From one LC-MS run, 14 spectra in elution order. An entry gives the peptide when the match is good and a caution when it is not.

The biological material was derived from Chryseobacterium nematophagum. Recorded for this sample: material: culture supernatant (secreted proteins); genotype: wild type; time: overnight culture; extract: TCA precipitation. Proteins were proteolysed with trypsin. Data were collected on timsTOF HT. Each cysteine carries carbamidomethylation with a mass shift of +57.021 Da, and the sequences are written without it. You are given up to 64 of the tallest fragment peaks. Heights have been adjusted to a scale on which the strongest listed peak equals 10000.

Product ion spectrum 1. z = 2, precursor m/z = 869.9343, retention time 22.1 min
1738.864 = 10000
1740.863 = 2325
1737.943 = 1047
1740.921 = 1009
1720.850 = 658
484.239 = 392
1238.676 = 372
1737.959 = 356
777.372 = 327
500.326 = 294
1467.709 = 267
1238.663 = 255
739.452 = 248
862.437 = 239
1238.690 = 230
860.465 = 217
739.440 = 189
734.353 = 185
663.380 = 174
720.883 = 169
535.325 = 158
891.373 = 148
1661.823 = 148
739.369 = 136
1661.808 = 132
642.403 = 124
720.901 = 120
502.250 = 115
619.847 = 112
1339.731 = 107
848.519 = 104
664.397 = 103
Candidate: LASSSENSN(deam)GKQFIQK
Conf.: fair, 70%
Other possibilities: LASSSEN(deam)SNGKQFIQK [speculative, 10%]
Assignments, taking the likeliest candidate: 1738.864 is parent; 1467.709 is y13; 734.353 is y13^2; 663.380 is y5; 535.325 is y4; 891.373 is b9

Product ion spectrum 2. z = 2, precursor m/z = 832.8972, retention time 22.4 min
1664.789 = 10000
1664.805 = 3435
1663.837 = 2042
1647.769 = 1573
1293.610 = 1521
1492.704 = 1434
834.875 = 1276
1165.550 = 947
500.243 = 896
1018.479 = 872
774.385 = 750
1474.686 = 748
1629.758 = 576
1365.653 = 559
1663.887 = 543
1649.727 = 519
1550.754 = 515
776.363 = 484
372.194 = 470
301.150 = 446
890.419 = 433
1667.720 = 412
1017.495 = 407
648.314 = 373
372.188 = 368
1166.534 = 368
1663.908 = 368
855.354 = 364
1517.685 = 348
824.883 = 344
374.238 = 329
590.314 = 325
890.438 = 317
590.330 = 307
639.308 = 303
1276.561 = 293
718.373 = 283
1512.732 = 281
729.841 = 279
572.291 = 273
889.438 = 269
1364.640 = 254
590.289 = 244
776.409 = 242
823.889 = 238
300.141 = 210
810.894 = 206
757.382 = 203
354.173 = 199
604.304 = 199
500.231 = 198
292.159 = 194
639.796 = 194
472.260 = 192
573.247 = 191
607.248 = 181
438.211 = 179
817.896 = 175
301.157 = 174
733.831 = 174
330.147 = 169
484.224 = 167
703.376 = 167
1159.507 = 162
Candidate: TAQAQFQ(deam)NGQTDQVK
Conf.: tentative, 55%
Other possibilities: TAQAQFQN(deam)GQTDQVK [tentative, 45%]
Organism: Chryseobacterium nematophagum
Assignments, taking the likeliest candidate: 1664.789 is parent; 1293.610 is y11; 1492.704 is y13; 1165.550 is y10; 500.243 is b5; 1018.479 is y9; 1474.686 is y13-H2O; 776.363 is b7; 301.150 is b3; 372.188 is b4; 374.238 is y3; 590.314 is y5; 718.373 is y6; 889.438 is y8; 1364.640 is y12; 823.889 is parent-H2O^2; 757.382 is y7-H2O; 354.173 is b4-H2O; 1159.507 is b11-NH3

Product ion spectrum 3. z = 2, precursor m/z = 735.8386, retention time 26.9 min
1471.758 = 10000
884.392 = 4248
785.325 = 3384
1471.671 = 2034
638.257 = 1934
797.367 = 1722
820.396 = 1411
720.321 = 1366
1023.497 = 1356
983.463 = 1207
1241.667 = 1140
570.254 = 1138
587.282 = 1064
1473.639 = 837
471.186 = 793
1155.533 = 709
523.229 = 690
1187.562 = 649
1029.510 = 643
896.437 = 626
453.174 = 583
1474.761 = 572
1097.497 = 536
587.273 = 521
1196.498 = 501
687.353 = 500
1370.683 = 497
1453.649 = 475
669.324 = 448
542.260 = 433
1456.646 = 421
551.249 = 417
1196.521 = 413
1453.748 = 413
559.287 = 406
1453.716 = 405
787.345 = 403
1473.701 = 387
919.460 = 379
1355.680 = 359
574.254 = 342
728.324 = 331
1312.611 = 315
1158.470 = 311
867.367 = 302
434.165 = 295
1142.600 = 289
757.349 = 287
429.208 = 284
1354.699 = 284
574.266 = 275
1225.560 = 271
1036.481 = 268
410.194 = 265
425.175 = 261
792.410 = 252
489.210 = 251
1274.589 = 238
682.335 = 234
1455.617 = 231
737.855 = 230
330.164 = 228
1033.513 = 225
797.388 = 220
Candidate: ASSAGNVVFN(deam)NSM(ox)R
Conf.: good, 95%
Assignments: 884.392 is y7; 785.325 is y6; 638.257 is y5; 820.396 is y7-CH4SO; 983.463 is y8; 570.254 is b7-NH3; 587.282 is b7; 471.186 is b6-NH3; 523.229 is y4; 1097.497 is y9; 669.324 is b8-NH3; 559.287 is a7; 919.460 is y8-CH4SO; 574.254 is y5-CH4SO; 867.367 is y7-NH3; 1225.560 is y11; 1033.513 is y9-CH4SO

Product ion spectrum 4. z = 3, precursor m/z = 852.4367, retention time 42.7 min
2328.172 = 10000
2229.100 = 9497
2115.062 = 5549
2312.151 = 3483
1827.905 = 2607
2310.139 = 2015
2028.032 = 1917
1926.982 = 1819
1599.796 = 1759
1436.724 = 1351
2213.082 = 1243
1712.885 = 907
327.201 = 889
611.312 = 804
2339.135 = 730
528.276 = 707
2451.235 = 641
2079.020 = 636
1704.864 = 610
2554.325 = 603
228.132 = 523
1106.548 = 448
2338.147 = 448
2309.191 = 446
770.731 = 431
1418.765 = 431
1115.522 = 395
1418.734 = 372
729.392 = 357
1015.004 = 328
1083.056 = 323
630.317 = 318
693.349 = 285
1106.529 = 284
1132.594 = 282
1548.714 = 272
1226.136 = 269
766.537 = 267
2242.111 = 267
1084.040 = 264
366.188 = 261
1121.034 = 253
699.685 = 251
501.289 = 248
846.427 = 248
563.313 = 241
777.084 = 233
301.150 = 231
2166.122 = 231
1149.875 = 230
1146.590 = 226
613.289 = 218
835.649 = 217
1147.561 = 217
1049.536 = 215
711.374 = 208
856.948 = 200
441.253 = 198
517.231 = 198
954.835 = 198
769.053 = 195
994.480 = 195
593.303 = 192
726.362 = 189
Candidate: NIVNSTVDIYPSQ(deam)VKDVM(ox)TISSK
Conf.: fair, 70%
Assignments: 2328.172 is y21; 2229.100 is y20; 2115.062 is y19; 1827.905 is y16; 2310.139 is y21-H2O; 2028.032 is y18; 1926.982 is y17; 1599.796 is y14; 1436.724 is y13; 1712.885 is y15; 327.201 is b3; 611.312 is b6-H2O; 528.276 is b5; 228.132 is b2; 1418.734 is y13-H2O; 1106.529 is y20-NH3^2; 846.427 is parent-H2O^3; 301.150 is internal VNS; 1049.536 is y19-NH3^2; 711.374 is b7-NH3; 856.948 is y15^2; 441.253 is b4

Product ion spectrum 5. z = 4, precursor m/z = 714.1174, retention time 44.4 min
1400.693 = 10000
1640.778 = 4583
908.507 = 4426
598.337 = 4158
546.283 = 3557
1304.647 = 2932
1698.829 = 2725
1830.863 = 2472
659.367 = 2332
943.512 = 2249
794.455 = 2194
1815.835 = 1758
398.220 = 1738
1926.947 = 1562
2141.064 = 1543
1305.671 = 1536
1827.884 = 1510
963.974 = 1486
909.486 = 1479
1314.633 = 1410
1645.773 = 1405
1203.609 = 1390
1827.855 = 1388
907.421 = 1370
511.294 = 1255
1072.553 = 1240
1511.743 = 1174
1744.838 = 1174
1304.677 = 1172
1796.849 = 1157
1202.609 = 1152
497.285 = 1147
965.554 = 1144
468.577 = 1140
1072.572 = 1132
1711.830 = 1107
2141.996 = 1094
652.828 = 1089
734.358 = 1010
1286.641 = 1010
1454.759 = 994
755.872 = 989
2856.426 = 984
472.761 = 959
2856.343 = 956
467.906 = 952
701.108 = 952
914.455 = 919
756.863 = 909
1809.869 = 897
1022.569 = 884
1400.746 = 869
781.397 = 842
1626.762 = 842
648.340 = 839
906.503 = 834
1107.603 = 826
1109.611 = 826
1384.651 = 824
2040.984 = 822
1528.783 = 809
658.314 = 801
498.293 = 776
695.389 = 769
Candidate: FIHVTPVN(deam)LSTNQPTMQ(deam)GNIIHAYR
Conf.: good, 90%
Organism: Chryseobacterium nematophagum
Assignments: 598.337 is b5; 546.283 is y4; 1304.647 is y11; 659.367 is y5; 943.512 is y8; 794.455 is b7; 398.220 is b3; 1926.947 is y17-H2O; 2141.064 is y19-H2O; 963.974 is y17-H2O^2; 909.486 is b8; 1203.609 is y10; 907.421 is y16-H2O^2; 1072.553 is y9; 1511.743 is y13-H2O; 1744.838 is y15; 497.285 is b4; 2141.996 is y19-NH3; 652.828 is y11^2; 1286.641 is y11-H2O; 467.906 is y12^3; 756.863 is y13-NH3^2; 1022.569 is b9; 1626.762 is y14-NH3; 1109.611 is b10; 1384.651 is y12-NH3; 498.293 is b4 M+1; 695.389 is b6

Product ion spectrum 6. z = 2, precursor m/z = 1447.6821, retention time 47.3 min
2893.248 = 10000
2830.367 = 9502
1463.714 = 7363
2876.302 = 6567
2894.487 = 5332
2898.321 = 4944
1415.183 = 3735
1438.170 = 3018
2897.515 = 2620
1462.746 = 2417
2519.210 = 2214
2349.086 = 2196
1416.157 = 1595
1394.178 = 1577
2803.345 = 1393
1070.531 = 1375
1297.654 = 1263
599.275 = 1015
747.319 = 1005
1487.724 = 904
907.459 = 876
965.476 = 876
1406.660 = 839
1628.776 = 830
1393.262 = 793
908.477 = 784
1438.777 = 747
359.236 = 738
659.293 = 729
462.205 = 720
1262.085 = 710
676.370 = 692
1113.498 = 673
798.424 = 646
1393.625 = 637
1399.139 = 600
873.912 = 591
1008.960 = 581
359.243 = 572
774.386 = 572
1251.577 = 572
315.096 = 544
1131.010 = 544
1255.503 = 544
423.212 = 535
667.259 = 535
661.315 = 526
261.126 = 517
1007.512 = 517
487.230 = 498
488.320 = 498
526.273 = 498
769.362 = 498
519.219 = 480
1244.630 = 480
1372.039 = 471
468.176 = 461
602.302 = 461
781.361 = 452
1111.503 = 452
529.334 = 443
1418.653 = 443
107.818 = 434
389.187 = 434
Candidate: M(ox)LNGLAYVSYHTN(deam)DNLYGSSPYGALR as its M+1 isotope
Conf.: fair, 80%
Other possibilities: M(ox)LN(deam)GLAYVSYHTN(deam)DNLYGSSPYGALR [speculative, 5%]
Assignments, taking the likeliest candidate: 1415.183 is parent-CH4SO^2; 1438.170 is parent-H2O^2; 2519.210 is y23; 2349.086 is y21; 1070.531 is y10; 1297.654 is y12; 599.275 is b6-NH3; 907.459 is y9; 965.476 is b9; 1628.776 is y15; 676.370 is y6; 359.243 is y3; 1251.577 is y23-NH3^2; 1131.010 is y20-NH3^2; 261.126 is b2; 1111.503 is b10-NH3

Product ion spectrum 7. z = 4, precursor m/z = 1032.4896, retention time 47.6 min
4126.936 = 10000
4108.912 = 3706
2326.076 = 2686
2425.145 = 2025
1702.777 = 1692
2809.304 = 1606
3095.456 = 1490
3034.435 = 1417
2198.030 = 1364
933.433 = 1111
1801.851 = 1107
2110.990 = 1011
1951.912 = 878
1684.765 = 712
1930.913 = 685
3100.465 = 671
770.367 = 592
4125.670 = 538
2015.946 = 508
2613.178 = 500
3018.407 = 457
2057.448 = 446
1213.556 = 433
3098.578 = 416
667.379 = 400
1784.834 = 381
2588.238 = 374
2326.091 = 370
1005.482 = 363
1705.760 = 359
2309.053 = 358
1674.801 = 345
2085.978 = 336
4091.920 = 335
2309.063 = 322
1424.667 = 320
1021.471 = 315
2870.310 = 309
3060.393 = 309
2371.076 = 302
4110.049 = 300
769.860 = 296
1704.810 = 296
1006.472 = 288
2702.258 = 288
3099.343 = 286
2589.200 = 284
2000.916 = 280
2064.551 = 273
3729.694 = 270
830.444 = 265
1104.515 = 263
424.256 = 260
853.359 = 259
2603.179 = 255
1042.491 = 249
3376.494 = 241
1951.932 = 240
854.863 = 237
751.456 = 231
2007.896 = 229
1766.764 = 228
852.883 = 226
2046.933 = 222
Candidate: EGVIRPVGMEQ(deam)NNNYVQSGTGYYSYYFPTHDIGITR
Conf.: speculative, 25%
Other possibilities: EGVIRPVGMEQN(deam)NNYVQSGTGYYSYYFPTHDIGITR [speculative, 15%]; EGVIRPVGMEQNN(deam)NYVQSGTGYYSYYFPTHDIGITR [speculative, 15%]; EGVIRPVGMEQNNN(deam)YVQSGTGYYSYYFPTHDIGITR [speculative, 5%]
Assignments, taking the likeliest candidate: 4126.936 is parent; 2326.076 is y20; 2425.145 is y21; 1702.777 is b15; 2198.030 is y19; 1801.851 is b16; 2110.990 is y18; 1684.765 is b15-H2O; 770.367 is b14^2; 1784.834 is b16-NH3; 2588.238 is y22; 2309.053 is y20-NH3; 1674.801 is a15; 2702.258 is y23; 3376.494 is y29; 751.456 is b7

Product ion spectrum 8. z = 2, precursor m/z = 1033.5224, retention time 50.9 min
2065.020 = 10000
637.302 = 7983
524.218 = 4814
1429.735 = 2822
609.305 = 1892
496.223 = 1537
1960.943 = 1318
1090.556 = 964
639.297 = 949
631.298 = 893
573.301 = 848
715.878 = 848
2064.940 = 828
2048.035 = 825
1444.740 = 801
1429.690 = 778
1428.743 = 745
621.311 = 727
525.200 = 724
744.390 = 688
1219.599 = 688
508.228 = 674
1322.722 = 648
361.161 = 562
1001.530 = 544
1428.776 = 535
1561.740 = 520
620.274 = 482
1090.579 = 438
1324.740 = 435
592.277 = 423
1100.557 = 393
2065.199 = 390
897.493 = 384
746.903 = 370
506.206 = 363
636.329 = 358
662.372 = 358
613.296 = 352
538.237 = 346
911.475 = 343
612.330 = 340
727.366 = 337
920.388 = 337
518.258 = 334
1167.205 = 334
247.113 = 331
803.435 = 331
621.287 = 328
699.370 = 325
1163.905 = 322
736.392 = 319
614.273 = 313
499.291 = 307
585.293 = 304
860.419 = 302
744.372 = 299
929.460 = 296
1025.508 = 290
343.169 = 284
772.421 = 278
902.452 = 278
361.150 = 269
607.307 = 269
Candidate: no reliable match

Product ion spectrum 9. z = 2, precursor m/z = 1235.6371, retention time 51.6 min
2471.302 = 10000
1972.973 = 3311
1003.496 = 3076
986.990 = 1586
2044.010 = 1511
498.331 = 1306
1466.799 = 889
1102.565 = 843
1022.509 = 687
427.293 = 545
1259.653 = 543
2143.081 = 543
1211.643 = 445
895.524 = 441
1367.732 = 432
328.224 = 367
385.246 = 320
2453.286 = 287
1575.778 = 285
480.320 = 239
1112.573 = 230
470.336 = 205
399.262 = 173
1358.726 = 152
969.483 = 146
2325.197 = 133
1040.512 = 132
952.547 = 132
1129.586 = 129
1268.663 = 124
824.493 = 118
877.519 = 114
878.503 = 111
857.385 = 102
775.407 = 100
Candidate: no confident match

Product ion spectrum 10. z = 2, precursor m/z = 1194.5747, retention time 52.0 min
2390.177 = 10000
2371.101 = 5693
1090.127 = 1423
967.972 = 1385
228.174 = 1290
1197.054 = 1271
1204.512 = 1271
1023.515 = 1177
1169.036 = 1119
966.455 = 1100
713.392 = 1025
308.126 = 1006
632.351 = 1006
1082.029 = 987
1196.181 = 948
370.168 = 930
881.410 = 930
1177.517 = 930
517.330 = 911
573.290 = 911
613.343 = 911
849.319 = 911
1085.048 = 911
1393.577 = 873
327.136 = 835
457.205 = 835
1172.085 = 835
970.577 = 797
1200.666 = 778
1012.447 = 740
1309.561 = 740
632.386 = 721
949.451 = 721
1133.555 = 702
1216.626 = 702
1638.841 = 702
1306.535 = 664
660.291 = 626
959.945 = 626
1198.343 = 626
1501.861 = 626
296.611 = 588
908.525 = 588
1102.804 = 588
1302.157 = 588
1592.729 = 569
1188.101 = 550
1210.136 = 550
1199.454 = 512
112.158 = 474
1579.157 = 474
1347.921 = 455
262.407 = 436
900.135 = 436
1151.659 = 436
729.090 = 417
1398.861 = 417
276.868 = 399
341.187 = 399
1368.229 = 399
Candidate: N(deam)INNPEIDTYMSSYIDELKK
Conf.: tentative, 45%
Other possibilities: NIN(deam)NPEIDTYMSSYIDELKK [speculative, 20%]; NINN(deam)PEIDTYMSSYIDELKK [speculative, 20%]
Organism: Chryseobacterium nematophagum
Assignments, taking the likeliest candidate: 966.455 is y16^2; 632.351 is y5; 517.330 is y4; 1393.577 is b12; 457.205 is b4; 1012.447 is b9; 1306.535 is b11; 1592.729 is y13

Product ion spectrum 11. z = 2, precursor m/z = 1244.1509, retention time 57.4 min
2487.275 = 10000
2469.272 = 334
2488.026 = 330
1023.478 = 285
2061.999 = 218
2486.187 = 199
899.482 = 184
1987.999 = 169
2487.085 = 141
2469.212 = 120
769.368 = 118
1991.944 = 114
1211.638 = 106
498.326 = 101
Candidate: LSSVLN(deam)GNLTTPLDWETVSNVAR
Conf.: tentative, 50%
Other possibilities: LSSVLNGN(deam)LTTPLDWETVSNVAR [speculative, 5%]
Assignments, taking the likeliest candidate: 2487.275 is parent; 899.482 is b9; 1987.999 is y18; 769.368 is b8-NH3

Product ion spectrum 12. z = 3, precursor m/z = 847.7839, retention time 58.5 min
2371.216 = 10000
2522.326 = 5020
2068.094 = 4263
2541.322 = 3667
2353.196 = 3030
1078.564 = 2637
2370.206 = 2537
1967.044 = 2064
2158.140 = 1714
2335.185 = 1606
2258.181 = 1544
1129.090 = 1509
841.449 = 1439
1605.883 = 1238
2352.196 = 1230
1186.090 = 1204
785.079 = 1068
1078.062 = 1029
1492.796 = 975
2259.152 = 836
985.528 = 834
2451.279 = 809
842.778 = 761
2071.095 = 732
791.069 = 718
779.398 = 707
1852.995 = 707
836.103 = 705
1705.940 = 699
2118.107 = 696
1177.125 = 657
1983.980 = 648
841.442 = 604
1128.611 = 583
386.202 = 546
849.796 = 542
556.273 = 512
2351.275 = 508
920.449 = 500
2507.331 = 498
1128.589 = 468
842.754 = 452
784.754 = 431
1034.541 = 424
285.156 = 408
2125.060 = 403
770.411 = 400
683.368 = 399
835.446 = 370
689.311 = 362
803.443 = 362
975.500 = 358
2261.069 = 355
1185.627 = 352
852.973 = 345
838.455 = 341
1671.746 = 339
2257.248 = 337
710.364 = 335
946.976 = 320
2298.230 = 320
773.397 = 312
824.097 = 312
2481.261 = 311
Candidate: AVNTSTDFVIQLDNAIKN(deam)SYVVK as its M+1 isotope
Conf.: good, 90%
Assignments: 2371.216 is y21 M+1; 2068.094 is y18; 2353.196 is y21-NH3; 1078.564 is y19^2 M+1; 2370.206 is y21; 1967.044 is y17; 1129.090 is y20^2 M+1; 1605.883 is y14; 2352.196 is y21-H2O; 1078.062 is y19^2; 1492.796 is y13; 2451.279 is y22-H2O; 841.442 is parent-H2O^3; 386.202 is b4; 556.273 is b6-H2O; 1128.589 is y20^2; 1034.541 is y18^2; 285.156 is b3; 689.311 is b7; 803.443 is y14^2; 975.500 is y17-NH3^2; 852.973 is y15^2; 838.455 is y7; 710.364 is y6

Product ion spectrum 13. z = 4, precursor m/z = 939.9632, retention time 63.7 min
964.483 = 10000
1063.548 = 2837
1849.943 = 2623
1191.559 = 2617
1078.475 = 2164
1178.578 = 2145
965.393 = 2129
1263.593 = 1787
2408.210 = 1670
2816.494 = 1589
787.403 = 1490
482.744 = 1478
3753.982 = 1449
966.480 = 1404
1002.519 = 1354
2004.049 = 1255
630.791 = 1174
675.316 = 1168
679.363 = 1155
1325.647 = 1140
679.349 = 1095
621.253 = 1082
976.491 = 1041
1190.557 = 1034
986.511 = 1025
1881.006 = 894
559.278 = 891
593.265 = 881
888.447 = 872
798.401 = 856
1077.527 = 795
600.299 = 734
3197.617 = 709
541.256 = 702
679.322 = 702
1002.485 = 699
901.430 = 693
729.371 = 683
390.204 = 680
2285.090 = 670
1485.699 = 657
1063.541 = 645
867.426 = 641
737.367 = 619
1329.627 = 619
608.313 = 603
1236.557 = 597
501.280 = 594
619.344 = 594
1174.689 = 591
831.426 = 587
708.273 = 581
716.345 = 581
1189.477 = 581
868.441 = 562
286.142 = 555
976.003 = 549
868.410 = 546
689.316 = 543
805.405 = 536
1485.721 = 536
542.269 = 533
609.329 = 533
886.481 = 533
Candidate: N(deam)GTFEASEQILASPTSTATPVTNLFDVPSTAYNGVR
Conf.: fair, 80%
Assignments: 964.483 is y9; 1063.548 is y10; 1849.943 is y17; 1191.559 is b11; 1078.475 is b10; 1178.578 is y11; 965.393 is b9; 2408.210 is y23; 482.744 is y9^2; 1002.519 is y19-H2O^2; 2004.049 is y19-H2O; 1325.647 is y12; 679.349 is y6; 621.253 is b6; 867.426 is y8; 608.313 is y5; 708.273 is b7; 868.441 is y16-NH3^2; 976.003 is y18^2

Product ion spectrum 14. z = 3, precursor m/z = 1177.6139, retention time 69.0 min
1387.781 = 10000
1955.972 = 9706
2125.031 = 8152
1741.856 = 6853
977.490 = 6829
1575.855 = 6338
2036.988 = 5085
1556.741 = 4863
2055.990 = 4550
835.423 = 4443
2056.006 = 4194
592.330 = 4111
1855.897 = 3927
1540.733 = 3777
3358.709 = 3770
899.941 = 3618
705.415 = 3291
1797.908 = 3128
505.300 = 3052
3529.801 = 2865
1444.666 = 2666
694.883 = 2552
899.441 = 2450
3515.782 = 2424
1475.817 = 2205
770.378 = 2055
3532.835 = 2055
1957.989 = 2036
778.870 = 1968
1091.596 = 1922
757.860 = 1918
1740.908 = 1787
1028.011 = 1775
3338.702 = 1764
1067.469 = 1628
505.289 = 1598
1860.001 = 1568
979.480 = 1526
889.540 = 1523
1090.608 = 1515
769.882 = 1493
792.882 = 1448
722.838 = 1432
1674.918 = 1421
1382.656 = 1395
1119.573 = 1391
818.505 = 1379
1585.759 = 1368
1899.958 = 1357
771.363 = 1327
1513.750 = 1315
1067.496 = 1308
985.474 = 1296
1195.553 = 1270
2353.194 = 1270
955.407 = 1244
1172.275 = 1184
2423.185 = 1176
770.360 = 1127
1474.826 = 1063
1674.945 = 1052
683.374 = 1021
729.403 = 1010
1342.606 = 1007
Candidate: GVPPCNNSQLQFTLLAN(deam)VTSPTVNSAILSATSVK as its M+1 isotope
Conf.: good, 85%
Assignments: 1387.781 is y14; 2125.031 is b20-H2O; 1575.855 is y16; 1556.741 is b14; 2056.006 is b19; 592.330 is y6; 1855.897 is b17; 705.415 is y7; 505.300 is y5; 1475.817 is y15 M+1; 1740.908 is b16; 889.540 is y9; 1090.608 is y11; 1674.918 is y17; 818.505 is y8; 1067.496 is b10; 1195.553 is b11; 2423.185 is b23-NH3; 1474.826 is y15; 729.403 is y15-NH3^2; 1342.606 is b12